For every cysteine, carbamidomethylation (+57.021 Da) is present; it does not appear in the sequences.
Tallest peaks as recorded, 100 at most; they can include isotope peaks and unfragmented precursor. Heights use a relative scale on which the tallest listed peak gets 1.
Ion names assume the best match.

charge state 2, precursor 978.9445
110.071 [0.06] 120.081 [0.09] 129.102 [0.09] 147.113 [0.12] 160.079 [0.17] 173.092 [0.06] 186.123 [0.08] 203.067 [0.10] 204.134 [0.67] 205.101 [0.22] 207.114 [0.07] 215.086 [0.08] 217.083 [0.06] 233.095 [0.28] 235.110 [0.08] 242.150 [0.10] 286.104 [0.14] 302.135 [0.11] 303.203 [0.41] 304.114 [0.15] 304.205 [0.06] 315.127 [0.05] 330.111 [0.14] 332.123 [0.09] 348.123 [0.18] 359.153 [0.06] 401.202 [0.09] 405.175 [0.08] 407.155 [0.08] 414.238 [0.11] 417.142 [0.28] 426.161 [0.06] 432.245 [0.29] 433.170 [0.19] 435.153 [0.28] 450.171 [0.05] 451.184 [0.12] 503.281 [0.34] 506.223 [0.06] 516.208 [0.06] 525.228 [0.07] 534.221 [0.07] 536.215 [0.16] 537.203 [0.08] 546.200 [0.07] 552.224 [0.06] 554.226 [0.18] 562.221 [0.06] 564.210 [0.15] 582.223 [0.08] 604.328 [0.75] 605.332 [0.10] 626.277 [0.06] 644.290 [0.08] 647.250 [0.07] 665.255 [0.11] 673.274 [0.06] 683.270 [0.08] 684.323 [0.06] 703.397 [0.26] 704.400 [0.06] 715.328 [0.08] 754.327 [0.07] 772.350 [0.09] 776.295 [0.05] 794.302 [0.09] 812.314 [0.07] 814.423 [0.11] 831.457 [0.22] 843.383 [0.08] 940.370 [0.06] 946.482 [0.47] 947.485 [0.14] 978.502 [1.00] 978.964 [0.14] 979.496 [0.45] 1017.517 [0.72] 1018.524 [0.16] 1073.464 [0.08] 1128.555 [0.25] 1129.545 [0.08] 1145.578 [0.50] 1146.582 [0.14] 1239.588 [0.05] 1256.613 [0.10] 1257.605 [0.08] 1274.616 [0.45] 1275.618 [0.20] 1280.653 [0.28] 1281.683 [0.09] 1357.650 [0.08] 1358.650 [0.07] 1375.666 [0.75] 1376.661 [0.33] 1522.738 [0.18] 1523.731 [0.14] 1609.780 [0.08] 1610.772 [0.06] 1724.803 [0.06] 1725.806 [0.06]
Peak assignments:
147.113,y1
204.134,y2
303.203,y3
432.245,y4
503.281,y5
604.328,y6
703.397,y7
831.457,y8
946.482,y9
1017.517,y10
1145.578,y11
1274.616,y12
1375.666,y13
1522.738,y14
1609.780,y15
1724.803,y16
233.095,b2
348.123,b3
435.153,b4
582.223,b5
683.270,b6
812.314,b7
940.370,b8
129.102,y1-H2O
186.123,y2-H2O
414.238,y4-H2O
814.423,y8-NH3
1128.555,y11-NH3
1256.613,y12-H2O
1357.650,y13-H2O
215.086,b2-H2O
330.111,b3-H2O
417.142,b4-H2O
564.210,b5-H2O
665.255,b6-H2O
794.302,b7-H2O
205.101,a2
554.226,a5
173.092,internal TA
203.067,internal DS
217.083,internal TD
286.104,internal TDS-H2O
302.135,internal TAE
304.114,internal TDS
359.153,internal TEQ
401.202,internal VTAE
451.184,internal TDSF
506.223,internal FTEQ
120.081,imm(F)
304.205,y3 isotope
605.332,y6 isotope
704.400,y7 isotope
947.485,y9 isotope
1018.524,y10 isotope
1146.582,y11 isotope
1275.618,y12 isotope
1358.650,y13-H2O isotope
1376.661,y13 isotope
1523.731,y14 isotope
1610.772,y15 isotope
1725.806,y16 isotope
Best hit: MTDSFTEQADQVTAEVGK [almost certain, 99%]
Modifications: none; Elemental formula: C81H129N21O33S; Monoisotopic mass: 1955.8782 Da; Precursor error: -1.9 ppm; Share of listed intensity explained: 72%; Backbone bonds with an ion: 16 of 17; Organism: Bos taurus; Precursor neutral mass: 1955.874 Da

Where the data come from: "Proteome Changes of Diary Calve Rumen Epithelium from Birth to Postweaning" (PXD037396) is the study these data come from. Sample from Bos taurus. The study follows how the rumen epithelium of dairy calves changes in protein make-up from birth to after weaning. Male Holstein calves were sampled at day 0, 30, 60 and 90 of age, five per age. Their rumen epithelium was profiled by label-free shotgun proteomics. Recorded for this sample: strain: Holstein; material: rumen epithelium. The digest was prepared with trypsin. Fragmentation was carried out by HCD, with Q Exactive HF as the instrument.